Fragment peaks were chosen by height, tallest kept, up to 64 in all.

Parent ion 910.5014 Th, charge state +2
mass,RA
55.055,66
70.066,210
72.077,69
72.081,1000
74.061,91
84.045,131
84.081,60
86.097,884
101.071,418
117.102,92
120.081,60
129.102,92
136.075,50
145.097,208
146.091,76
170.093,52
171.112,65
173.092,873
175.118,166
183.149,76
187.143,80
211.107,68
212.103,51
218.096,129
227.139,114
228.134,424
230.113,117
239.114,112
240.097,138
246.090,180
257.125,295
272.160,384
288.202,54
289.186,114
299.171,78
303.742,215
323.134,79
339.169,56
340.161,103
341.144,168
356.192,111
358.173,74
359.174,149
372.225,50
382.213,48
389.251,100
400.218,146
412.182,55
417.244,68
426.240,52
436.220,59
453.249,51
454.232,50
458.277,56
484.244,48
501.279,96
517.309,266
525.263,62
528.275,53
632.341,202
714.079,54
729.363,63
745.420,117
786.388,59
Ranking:
#1 TAVQQTLAYVLDQTLR (confidence 99%)
Theoretical neutral mass: 1818.9840 Da
Error: +2.4 ppm
Explained intensity: 67%
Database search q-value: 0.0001
Precursor neutral mass: 1818.988 Da
Ions assigned:
mz,ion
72.081,immonium V
74.061,a1
84.045,immonium Q-NH3
86.097,immonium L/I
101.071,immonium Q
136.075,immonium Y
145.097,a2
171.112,internal AV
173.092,b2
175.118,y1
212.103,internal QT-H2O
228.134,internal VQ
230.113,internal QT
257.125,internal QQ
272.160,b3
288.202,y2
299.171,internal AVQ
340.161,internal QQT-H2O
356.192,internal VQQ
358.173,internal QQT
372.225,y3-NH3
382.213,b4-H2O
389.251,y3
400.218,b4
517.309,y4
528.275,b5
632.341,y5
745.420,y6

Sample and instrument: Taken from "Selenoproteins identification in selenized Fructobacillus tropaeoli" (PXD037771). The origin of the sample is Fructobacillus tropaeoli. Conditions of this sample: strain: CRL 2034; material: cell-free extract; medium: MRSf; time: 24 h growth; extract: size-exclusion chromatography selenium peak fraction, trypsin digest. For digestion, trypsin was used. Mass spectrometer Q Exactive HF, fragmentation HCD.